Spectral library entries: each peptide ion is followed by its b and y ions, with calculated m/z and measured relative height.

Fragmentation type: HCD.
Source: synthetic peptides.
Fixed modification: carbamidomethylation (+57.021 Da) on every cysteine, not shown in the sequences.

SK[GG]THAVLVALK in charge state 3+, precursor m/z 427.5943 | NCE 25
147.113[35] y1
215.655[1] y4^2
260.197[21] y2
272.197[3] y5^2
284.646[16] b4^2
320.164[15] b5^2
321.731[2] y6^2
330.177[5] b2
331.234[20] y3
357.250[1] y7^2
369.698[16] b6^2
425.779[14] y8^2
430.302[31] y4
475.775[12] b8^2
476.303[100] y9^2
511.293[15] b9^2
543.386[57] y5
567.835[1] b10^2
568.284[12] b4
597.372[8] y10^2
639.321[6] b5
642.455[32] y6
713.492[27] y7
738.389[6] b6
850.551[6] y8
950.542[3] b8
951.599[7] y9
1021.579[9] b9

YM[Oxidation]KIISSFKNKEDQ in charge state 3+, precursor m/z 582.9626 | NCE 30
147.076[88] y1
262.103[15] y2
311.106[25] b2
439.201[8] b3
454.727[5] y7^2
498.243[8] y8^2
541.759[22] y9^2
552.285[15] b4
598.301[25] y10^2
633.284[27] y5
654.843[38] y11^2
665.369[8] b5
678.871[5] b11^2
718.891[100] y12^2
743.392[12] b12^2
761.379[32] y6
792.409[18] y13^2
800.906[25] b13^2
995.479[5] y8
1082.511[10] y9
1195.595[5] y10
1308.679[2] y11

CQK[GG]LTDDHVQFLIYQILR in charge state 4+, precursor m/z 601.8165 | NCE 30
175.119[10] y1
201.147[2] y3^2
288.203[16] y2
289.096[6] b2
346.708[15] y5^2
401.287[37] y3
447.207[2] b10^3
529.346[57] y4
531.234[3] b3
556.743[3] b8^2
606.277[5] b9^2
644.318[4] b4
670.307[50] b10^2
692.409[95] y5
743.841[100] b11^2
800.383[79] b12^2
805.493[29] y6
856.925[29] b13^2
938.457[3] b14^2
1211.547[4] b9

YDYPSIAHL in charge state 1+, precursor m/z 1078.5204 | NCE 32
269.161[100] y2
279.098[16] b2
340.198[49] y3
442.161[16] b3
453.282[15] y4
539.214[6] b4
540.314[6] y5
637.367[50] y6
739.330[7] b6
800.430[42] y7
810.367[10] b7
947.426[17] b8

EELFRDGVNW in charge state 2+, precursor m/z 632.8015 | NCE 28
205.097[85] y1
259.092[58] b2
319.140[81] y2
372.177[11] b3
418.208[2] y3
503.759[4] y8^2
530.757[4] b9^2
590.257[2] y5
675.346[13] b5
746.358[35] y6
790.373[8] b6
847.394[10] b7
893.426[63] y7
946.463[100] b8
1006.510[72] y8
1060.506[93] b9
1135.553[4] y9

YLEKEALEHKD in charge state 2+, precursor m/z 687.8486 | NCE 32
262.140[74] y2
277.155[64] b2
399.199[58] y3
406.197[22] b3
485.254[20] y8^2
528.241[18] y4
549.775[28] y9^2
557.282[14] b9^2
606.317[36] y10^2
621.330[100] b10^2
641.325[19] y5
663.335[22] b5
712.362[35] y6
734.372[13] b6
841.405[47] y7
847.456[10] b7
969.500[45] y8
976.499[23] b8
1098.543[62] y9
1113.557[29] b9

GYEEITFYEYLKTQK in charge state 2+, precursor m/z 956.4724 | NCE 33
147.113[12] y1
221.092[100] b2
275.171[10] y2
350.135[65] b3
376.219[43] y3
479.177[72] b4
504.314[61] y4
592.261[11] b5
610.322[2] y9^2
617.398[28] y5
660.845[5] y10^2
693.309[10] b6
717.387[5] y11^2
780.461[35] y6
840.377[2] b7
909.504[28] y7
1072.567[52] y8
1219.636[38] y9
1320.683[66] y10
1433.767[13] y11
1562.810[6] y12

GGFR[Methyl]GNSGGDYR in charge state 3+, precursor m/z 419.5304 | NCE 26
115.050[9] b2
175.119[6] y1
227.108[3] y3^2
255.619[8] y4^2
284.130[4] y5^2
302.154[2] b6^2
327.646[7] y6^2
338.182[100] y2
345.670[6] b7^2
374.180[2] b8^2
432.235[7] b4
453.209[21] y3
489.257[13] b5
498.236[7] y9^2
510.231[52] y4
567.252[57] y5
571.771[27] y10^2
600.281[3] y11^2
603.300[27] b6
654.284[20] y6
690.332[5] b7
747.353[3] b8

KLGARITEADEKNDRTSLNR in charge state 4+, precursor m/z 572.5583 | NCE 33
175.119[7] y1
242.186[2] b2
373.717[9] y6^2
470.782[1] b9^2
473.571[2] y12^3
488.252[2] y8^2
552.299[9] y9^2
566.636[1] b15^3
590.326[3] y5
616.821[15] y10^2
663.675[2] y17^3
674.334[6] y11^2
682.682[86] y18^3
709.853[4] y12^2
720.377[100] y19^3
774.374[2] y13^2
824.898[3] y14^2
881.440[2] y15^2

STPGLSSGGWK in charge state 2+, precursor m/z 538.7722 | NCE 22
189.087[6] b2
444.732[100] y9^2
621.299[2] y6
791.405[2] y8
888.457[13] y9

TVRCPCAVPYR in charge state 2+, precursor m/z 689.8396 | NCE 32
175.119[96] y1
201.123[28] b2
357.224[44] b3
387.673[6] b6^2
423.191[7] b7^2
431.716[5] y7^2
435.235[56] y3
472.726[5] b8^2
511.731[9] y8^2
517.255[14] b4
521.252[4] b9^2
534.303[13] y4
589.781[19] y9^2
605.341[9] y5
639.316[9] y10^2
765.371[8] y6
774.339[5] b6
845.376[23] b7
862.424[100] y7
944.444[89] b8
1022.455[63] y8
1204.560[28] b10

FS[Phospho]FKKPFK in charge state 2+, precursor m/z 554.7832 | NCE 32
147.113[52] y1
294.181[18] y2
315.074[2] b2
324.216[5] y5^2
391.234[100] y3
397.750[11] y6^2
481.249[2] y7^2
519.329[55] y4
647.424[35] y5
794.492[19] y6

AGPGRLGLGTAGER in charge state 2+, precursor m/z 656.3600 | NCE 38
175.119[91] y1
432.220[9] y4
439.241[27] b5
590.289[45] y6
592.331[18] y12^2
620.841[9] y13^2
703.373[18] y7
722.431[9] b8
760.395[100] y8
779.452[18] b9
873.479[91] y9
880.500[18] b10
951.537[9] b11
1008.559[18] b12
1137.601[36] b13